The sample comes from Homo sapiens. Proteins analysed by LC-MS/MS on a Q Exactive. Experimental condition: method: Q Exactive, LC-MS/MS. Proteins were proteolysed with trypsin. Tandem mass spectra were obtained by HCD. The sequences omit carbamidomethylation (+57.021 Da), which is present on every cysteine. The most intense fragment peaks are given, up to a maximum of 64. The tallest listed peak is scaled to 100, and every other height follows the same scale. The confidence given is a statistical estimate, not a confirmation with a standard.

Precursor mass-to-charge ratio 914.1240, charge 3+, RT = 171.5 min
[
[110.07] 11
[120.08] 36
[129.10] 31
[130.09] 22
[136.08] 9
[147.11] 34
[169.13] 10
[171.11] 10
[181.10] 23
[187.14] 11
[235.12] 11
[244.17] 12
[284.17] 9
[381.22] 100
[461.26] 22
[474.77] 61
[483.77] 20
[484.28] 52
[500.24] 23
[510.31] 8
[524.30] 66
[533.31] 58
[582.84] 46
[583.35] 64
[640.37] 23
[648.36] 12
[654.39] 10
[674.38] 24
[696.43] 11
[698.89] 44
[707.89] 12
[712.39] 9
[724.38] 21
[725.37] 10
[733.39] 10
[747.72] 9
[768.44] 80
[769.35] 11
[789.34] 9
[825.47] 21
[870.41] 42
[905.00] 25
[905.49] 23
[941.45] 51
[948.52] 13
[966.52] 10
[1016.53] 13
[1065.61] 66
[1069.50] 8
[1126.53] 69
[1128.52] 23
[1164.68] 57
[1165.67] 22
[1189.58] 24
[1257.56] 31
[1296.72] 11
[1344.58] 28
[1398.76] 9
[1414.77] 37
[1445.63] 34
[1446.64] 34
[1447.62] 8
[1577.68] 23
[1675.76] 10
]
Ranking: {"IRVN(+0.98)AVNPTVVMTSMGQATWSDPHK": 0.98}
PTMs: deamidation on N4; Theoretical neutral mass: 2739.3473 Da; Error: +1.1 ppm; Explained intensity: 63%; Bonds covered: 16 of 24; Protein match: L-xylulose reductase (DCXR, Q7Z4W1); Location: 172-196; Protein's organism: Homo sapiens
Fragment assignments:
y3: 381.22
b7: 768.44
y10: 1126.53
b10-18^2: 524.30
b10: 1065.61
b9-18^2: 474.77
b10^2: 533.31
b11: 1164.68
b4: 484.28
y8: 941.45
b11^2: 582.84
b13^2: 698.89
y7: 870.41
y13 iso1: 1446.64
y1: 147.11
y13: 1445.63
y11: 1257.56
y1-18: 129.10
y1-17: 130.09
b9^2: 483.77
b9-18: 948.52
b12^2: 648.36
int PH: 235.12
imm(H): 110.07
b14-18^2: 733.39
b6: 654.39
int AV: 171.11
y15: 1675.76
y2: 284.17
y9: 1069.50